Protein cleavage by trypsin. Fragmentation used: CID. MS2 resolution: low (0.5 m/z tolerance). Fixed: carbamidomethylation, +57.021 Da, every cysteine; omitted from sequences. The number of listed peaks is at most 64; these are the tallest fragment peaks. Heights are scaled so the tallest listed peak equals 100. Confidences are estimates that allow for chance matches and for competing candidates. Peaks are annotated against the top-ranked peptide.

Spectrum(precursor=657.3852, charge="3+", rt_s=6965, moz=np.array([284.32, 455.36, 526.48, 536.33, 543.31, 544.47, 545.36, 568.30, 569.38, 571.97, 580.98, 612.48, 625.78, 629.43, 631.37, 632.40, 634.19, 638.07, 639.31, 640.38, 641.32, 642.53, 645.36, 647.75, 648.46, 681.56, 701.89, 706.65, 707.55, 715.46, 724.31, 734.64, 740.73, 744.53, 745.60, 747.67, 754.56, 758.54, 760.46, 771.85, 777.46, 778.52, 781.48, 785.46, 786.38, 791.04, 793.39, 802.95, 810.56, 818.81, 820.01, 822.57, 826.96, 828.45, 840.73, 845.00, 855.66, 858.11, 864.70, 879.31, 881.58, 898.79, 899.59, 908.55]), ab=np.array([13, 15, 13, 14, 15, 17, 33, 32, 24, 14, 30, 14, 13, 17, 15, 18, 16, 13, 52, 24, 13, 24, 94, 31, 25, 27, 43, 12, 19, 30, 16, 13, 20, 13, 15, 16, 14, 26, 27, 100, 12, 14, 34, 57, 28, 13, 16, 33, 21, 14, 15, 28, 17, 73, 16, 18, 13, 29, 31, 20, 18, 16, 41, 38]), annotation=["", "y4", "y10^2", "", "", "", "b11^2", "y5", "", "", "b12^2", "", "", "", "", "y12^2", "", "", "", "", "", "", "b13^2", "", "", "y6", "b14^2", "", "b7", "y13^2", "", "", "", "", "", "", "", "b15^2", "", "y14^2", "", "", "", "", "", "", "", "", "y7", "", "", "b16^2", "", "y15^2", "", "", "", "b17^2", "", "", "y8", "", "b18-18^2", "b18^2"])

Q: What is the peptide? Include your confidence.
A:
* GSGLILR[+10.0083]PDVAAEIIQATK[+8.0142] (99%)

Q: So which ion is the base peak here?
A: The peak at m/z 771.85 is assigned to y14^2, which represents the last 14 residues (LRPDVAAEIIQATK), charge 2+.